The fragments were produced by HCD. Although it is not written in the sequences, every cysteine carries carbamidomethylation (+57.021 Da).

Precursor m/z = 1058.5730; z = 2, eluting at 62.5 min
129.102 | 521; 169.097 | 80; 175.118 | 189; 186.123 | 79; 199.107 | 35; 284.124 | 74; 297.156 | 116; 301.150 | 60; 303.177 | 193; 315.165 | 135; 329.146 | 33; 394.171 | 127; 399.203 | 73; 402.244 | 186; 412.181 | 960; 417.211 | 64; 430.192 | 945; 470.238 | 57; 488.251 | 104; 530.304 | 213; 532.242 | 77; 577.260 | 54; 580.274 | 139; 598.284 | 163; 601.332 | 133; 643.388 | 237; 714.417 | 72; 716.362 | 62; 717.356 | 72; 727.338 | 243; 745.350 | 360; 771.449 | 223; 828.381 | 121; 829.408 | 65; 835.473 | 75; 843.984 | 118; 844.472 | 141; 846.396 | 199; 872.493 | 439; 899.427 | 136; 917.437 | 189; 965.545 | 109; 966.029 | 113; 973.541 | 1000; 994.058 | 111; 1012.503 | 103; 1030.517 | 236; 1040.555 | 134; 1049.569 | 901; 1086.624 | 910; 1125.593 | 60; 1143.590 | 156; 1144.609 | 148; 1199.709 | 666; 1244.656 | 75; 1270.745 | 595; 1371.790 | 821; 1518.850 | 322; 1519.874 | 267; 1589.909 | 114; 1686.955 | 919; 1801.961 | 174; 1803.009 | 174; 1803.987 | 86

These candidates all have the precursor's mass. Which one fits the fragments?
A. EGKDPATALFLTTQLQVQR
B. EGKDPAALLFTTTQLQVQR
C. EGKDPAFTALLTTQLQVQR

C, which is EGKDPAFTALLTTQLQVQR.

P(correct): 0.99
Peak identities: 973.541 y8, 412.181 b4-H2O, 430.192 b4, 1686.955 y15, 1086.624 y9, 1049.569 precursor-H2O++, 1371.790 y12, 1199.709 y10, 1270.745 y11, 872.493 y7, 745.350 b7, 1518.850 y13, 727.338 b7-H2O, 643.388 y5, 1030.517 b10, 771.449 y6, 530.304 y4, 846.396 b8, 303.177 y2, 175.118 y1, 917.437 b9, 402.244 y3, 1801.961 y16, 598.284 b6, 1143.590 b11, 580.274 b6-H2O, 899.427 b9-H2O, 315.165 b3, 601.332 int. PAFTAL, 828.381 b8-H2O, 843.984 y15++, 297.156 b3-H2O, 1589.909 y14, 994.058 y18++, 965.545 y17++, 488.251 int. PAFTA, 1012.503 b10-H2O, 169.097 int. PA, 186.123 int. GK, 835.473 y15-NH3++, 1244.656 b12, 284.124 int. DPA, 717.356 a7, 417.211 int. PAFT, 1125.593 b11-H2O, 301.150 int. GKD